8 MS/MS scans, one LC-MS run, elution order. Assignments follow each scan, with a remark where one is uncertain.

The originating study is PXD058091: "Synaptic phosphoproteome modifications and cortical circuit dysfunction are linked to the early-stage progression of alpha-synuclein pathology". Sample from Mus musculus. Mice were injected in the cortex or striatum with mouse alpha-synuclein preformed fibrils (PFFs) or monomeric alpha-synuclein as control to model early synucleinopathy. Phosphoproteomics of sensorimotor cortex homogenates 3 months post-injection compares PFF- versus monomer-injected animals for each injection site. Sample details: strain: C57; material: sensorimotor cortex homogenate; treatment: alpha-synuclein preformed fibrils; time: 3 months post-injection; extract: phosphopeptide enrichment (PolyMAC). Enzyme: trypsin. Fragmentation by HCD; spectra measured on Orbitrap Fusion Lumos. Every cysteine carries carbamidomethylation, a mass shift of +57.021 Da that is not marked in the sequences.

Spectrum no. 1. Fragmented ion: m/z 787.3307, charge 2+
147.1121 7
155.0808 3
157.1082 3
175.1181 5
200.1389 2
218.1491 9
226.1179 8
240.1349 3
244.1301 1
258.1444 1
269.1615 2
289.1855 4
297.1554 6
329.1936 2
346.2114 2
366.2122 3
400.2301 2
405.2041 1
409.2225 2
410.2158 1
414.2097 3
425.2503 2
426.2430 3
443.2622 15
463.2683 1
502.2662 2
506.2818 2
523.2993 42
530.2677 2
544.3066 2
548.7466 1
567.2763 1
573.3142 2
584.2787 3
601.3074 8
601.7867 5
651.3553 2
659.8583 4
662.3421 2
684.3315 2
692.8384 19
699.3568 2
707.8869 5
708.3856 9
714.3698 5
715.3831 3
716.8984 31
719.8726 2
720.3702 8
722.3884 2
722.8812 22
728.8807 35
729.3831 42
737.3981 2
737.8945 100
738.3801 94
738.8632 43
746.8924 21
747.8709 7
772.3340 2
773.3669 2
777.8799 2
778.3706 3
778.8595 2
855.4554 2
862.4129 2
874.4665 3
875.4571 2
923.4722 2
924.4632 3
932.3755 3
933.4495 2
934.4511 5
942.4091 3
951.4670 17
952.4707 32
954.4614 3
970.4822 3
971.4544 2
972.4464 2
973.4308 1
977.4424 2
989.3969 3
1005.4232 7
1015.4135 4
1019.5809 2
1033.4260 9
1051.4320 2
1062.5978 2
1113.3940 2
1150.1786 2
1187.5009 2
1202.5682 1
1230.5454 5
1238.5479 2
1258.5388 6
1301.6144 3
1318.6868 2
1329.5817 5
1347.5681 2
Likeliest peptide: LCS(ph)RDSACTPGAAK
Estimated confidence: good, 90%
Precursor mass error: +2.7 ppm | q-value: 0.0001 | Precursor neutral mass: 1572.647 Da
Fragment annotation: y1 at 147.1121, y2-H2O at 200.1389, y2 at 218.1491, y3 at 289.1855, y4 at 346.2114, y5-NH3 at 426.2430, y5 at 443.2622, y6 at 544.3066, y11++ at 567.2763, y12-H3PO4++ at 601.7867, b7-H3PO4 at 772.3340, y9 at 862.4129, b8-H3PO4 at 932.3755, y10 at 977.4424, b9-H3PO4 at 1033.4260, b9-H2O at 1113.3940, b11-H3PO4 at 1187.5009, y12-H3PO4 at 1202.5682, b12-H3PO4 at 1258.5388, b13-H3PO4 at 1329.5817

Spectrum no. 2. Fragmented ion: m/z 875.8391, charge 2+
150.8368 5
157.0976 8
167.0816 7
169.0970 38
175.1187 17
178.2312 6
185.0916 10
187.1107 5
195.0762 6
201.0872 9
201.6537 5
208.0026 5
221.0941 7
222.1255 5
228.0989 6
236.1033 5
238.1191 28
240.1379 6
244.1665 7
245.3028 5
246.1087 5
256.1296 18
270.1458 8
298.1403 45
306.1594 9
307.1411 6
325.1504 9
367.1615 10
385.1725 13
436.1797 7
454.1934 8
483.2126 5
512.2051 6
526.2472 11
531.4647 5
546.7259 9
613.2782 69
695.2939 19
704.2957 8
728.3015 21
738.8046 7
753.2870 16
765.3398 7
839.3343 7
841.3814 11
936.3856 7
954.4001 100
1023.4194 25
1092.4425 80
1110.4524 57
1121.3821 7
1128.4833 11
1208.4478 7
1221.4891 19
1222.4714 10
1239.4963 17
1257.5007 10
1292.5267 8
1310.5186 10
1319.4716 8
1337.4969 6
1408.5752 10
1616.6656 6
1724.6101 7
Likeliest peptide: ASSPAESS(ph)PEDSGYMR
Estimated confidence: firm, 99%
Precursor mass error: +4.8 ppm | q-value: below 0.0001 | Precursor neutral mass: 1749.664 Da
Fragment annotation: internal-SP-CO at 157.0976, internal-SP-H2O at 167.0816, internal-PA at 169.0970, y1 at 175.1187, internal-SP at 185.0916, internal-AE at 201.0872, internal-GY at 221.0941, b3-H2O at 228.0989, internal-SPA-H2O at 238.1191, b3 at 246.1087, internal-SPA at 256.1296, internal-PAE at 298.1403, y2 at 306.1594, b4-H2O at 325.1504, internal-SPAE at 385.1725, y9-H3PO4++ at 512.2051, y4 at 526.2472, y5 at 613.2782, y13-H3PO4++ at 704.2957, y6 at 728.3015, y13++ at 753.2870, y7-H2O at 839.3343, y8-H2O at 936.3856, y8 at 954.4001, y9-H3PO4 at 1023.4194, y10-H3PO4 at 1110.4524, y9 at 1121.3821, y10 at 1208.4478, y11-H3PO4 at 1239.4963, y12-H3PO4 at 1310.5186, y11-H2O at 1319.4716, y11 at 1337.4969

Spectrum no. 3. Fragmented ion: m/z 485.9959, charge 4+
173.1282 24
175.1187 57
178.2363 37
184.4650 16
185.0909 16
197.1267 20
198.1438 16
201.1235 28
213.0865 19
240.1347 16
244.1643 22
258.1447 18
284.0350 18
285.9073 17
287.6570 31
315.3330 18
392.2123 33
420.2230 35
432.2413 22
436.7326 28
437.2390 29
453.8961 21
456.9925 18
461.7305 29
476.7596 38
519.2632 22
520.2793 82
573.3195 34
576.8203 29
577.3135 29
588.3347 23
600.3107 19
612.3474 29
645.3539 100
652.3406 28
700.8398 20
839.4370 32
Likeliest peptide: KTHSS(ph)PALSLGHGPVTGSK
Estimated confidence: tentative, 60%
Next best: KTHS(ph)SPALSLGHGPVTGSK, speculative, 20%; KT(ph)HSSPALSLGHGPVTGSK, speculative, 10%
Precursor neutral mass: 1939.954 Da
Fragment annotation (first sequence): internal-SLG-H2O at 240.1347, internal-SLG at 258.1447, y4 at 392.2123, y9++ at 420.2230, y10++ at 476.7596, y11++ at 520.2793, y12++ at 576.8203, y6 at 588.3347, y13++ at 612.3474, y7 at 645.3539, y9 at 839.4370

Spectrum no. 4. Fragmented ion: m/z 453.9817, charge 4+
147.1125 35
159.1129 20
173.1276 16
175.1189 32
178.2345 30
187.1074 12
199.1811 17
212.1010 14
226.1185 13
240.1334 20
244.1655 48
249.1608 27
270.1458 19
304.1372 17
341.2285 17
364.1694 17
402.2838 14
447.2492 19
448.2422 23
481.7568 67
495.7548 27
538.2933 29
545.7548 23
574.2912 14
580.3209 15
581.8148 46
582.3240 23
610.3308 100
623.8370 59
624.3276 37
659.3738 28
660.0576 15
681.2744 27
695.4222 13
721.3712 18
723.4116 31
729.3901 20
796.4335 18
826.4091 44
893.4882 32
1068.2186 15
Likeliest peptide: ALRPGDLPPS(ph)PDDVKR
Estimated confidence: good, 90%
Precursor mass error: +2.5 ppm | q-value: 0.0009 | Precursor neutral mass: 1811.898 Da
Fragment annotation: y1 at 175.1189, b3 at 341.2285, y9+++ at 364.1694, y3 at 402.2838, y8-H3PO4++ at 448.2422, y9++ at 545.7548, b6 at 610.3308, a7 at 695.4222, b7 at 723.4116, y6 at 729.3901

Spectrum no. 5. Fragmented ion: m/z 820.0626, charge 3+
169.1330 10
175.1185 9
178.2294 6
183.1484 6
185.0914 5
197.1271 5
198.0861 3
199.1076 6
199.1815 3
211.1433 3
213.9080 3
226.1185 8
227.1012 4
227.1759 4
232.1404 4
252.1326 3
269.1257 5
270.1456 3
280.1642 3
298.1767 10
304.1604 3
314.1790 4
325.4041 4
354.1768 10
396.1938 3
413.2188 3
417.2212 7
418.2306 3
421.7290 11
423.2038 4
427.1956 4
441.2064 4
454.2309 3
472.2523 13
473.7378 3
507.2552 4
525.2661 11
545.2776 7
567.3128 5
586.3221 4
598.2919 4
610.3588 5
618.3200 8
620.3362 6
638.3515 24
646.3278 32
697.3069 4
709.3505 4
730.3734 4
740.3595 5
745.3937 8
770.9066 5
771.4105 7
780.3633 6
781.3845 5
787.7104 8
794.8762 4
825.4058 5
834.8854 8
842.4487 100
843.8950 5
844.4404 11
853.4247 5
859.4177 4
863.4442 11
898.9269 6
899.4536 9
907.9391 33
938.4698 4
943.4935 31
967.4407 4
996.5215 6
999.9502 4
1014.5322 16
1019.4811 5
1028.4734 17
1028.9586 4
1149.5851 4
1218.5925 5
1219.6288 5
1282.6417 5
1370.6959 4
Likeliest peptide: LPSPTAAPQQSAS(ph)QATPVTQGQGR
Estimated confidence: good, 90%
Next best: LPSPTAAPQQS(ph)ASQATPVTQGQGR, speculative, 10%
Precursor mass error: +0.4 ppm | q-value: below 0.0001 | Precursor neutral mass: 2457.166 Da
Fragment annotation (first sequence): internal-PV-CO at 169.1330, y1 at 175.1185, a2 at 183.1484, internal-PS at 185.0914, internal-PV at 197.1271, internal-PT at 199.1076, b2 at 211.1433, internal-PQ at 226.1185, y2 at 232.1404, internal-PTA-H2O at 252.1326, internal-PTA at 270.1456, b3-H2O at 280.1642, b3 at 298.1767, internal-PQQ at 354.1768, y8-NH3++ at 413.2188, y4 at 417.2212, y8++ at 421.7290, internal-PQQS at 441.2064, internal-PSPTA at 454.2309, y9++ at 472.2523, internal-PSPTAA at 525.2661, y5 at 545.2776, b6 at 567.3128, a7 at 610.3588, b7-H2O at 620.3362, b7 at 638.3515, y6 at 646.3278, y7 at 745.3937, y8 at 842.4487, y9 at 943.4935, y10-H2O at 996.5215, y10 at 1014.5322, b12 at 1149.5851, y13-H3PO4 at 1282.6417

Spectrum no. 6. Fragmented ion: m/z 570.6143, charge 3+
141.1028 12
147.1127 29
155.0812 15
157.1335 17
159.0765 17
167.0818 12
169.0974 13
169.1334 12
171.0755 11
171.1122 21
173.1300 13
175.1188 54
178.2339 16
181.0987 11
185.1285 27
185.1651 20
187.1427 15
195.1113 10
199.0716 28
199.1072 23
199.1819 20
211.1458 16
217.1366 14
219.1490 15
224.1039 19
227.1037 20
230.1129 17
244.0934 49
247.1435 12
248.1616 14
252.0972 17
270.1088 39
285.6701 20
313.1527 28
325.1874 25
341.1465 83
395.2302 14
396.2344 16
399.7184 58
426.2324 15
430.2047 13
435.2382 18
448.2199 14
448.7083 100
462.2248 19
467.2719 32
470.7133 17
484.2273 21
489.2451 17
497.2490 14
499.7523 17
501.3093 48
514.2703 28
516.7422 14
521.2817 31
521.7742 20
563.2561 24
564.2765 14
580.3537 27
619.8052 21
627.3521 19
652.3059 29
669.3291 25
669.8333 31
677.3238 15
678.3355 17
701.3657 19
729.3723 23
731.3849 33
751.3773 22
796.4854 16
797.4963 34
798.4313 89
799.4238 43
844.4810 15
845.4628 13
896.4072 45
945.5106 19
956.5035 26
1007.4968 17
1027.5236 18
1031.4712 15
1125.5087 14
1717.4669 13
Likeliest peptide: ESAALLASAPMS(ph)PTKR
Estimated confidence: firm, 99%
Precursor mass error: -0.5 ppm | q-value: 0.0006 | Precursor neutral mass: 1708.821 Da
Fragment annotation: y1 at 175.1188, b2-H2O at 199.0716, internal-SAA at 230.1129, b3-H2O at 270.1088, y5-H3PO4++ at 285.6701, b4-H2O at 341.1465, y7-H3PO4++ at 399.7184, y8-H3PO4++ at 435.2382, y7++ at 448.7083, y8++ at 484.2273, y4 at 501.3093, y10-H3PO4++ at 514.2703, y10++ at 563.2561, y11++ at 619.8052, y12-H3PO4++ at 627.3521, y6-H3PO4 at 701.3657, y7-H3PO4 at 798.4313, y7 at 896.4072, y9-H3PO4 at 956.5035, y10-H3PO4 at 1027.5236, y10 at 1125.5087

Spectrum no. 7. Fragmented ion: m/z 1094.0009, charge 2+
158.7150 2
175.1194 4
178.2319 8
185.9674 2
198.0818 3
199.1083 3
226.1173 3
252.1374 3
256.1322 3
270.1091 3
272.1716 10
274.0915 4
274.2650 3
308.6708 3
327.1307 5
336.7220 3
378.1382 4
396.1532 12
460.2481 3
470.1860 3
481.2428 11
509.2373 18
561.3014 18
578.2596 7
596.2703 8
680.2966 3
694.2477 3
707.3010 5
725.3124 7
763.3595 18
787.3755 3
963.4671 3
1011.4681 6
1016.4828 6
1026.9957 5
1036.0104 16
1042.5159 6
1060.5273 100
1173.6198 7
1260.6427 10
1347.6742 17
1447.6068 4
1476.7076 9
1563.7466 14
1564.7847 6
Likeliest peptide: QGTGS(ph)LSESSIPSISDTSTPR
Estimated confidence: good, 95%
Precursor mass error: +6.1 ppm | Precursor neutral mass: 2185.987 Da
Fragment annotation: y1 at 175.1194, internal-TP at 199.1083, b3-NH3 at 270.1091, y2 at 272.1716, b4-NH3 at 327.1307, y4 at 460.2481, y5 at 561.3014, b7-NH3 at 694.2477, y7 at 763.3595, y9 at 963.4671, y10-H2O at 1042.5159, y10 at 1060.5273, y11 at 1173.6198, y12 at 1260.6427, y13 at 1347.6742, y14 at 1476.7076, y15 at 1563.7466

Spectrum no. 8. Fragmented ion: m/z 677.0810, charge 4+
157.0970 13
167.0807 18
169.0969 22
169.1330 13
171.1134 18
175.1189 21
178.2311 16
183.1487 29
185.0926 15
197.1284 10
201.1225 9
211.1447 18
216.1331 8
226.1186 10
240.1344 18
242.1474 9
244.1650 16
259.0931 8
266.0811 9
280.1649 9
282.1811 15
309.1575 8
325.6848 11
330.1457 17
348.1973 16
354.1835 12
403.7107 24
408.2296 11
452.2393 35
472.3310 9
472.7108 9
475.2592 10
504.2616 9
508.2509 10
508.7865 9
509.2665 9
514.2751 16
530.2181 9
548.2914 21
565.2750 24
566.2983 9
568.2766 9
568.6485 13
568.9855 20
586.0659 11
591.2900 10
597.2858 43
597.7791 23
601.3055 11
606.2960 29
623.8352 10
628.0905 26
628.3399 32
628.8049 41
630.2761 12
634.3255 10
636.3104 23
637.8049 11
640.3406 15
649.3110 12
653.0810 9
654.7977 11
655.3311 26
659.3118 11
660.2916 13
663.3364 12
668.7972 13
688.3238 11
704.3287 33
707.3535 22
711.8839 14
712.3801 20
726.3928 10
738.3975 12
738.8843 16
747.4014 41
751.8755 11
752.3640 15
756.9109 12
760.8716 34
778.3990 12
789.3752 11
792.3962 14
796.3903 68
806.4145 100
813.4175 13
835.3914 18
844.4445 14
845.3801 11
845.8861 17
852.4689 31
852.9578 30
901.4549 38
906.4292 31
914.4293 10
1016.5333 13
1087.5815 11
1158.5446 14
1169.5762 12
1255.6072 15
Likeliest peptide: VAAGHELQPLAIVDQRPSS(ph)RASS(ph)R
Estimated confidence: speculative, 20%
Next best: VAAGHELQPLAIVDQRPS(ph)SRASS(ph)R, speculative, 20%; VAAGHELQPLAIVDQRPSSRAS(ph)S(ph)R, speculative, 20%; VAAGHELQPLAIVDQRPS(ph)S(ph)RASSR, speculative, 15%
Precursor neutral mass: 2704.295 Da
Fragment annotation (first sequence): b2 at 171.1134, y1 at 175.1189, b3 at 242.1474, internal-PLA at 282.1811, b8++ at 403.7107, b9++ at 452.2393, internal-HELQ at 508.2509, b10++ at 508.7865, b6 at 565.2750, y10-H3PO4++ at 597.2858, b18+++ at 628.3399, y11-H3PO4++ at 654.7977, y12-H3PO4++ at 704.3287, y13-H3PO4++ at 760.8716, b8-NH3 at 789.3752, y14-H3PO4++ at 796.3903, b8 at 806.4145, y14++ at 845.3801, y14++ 13C at 845.8861, y16-H3PO4++ at 901.4549, b10 at 1016.5333, b11 at 1087.5815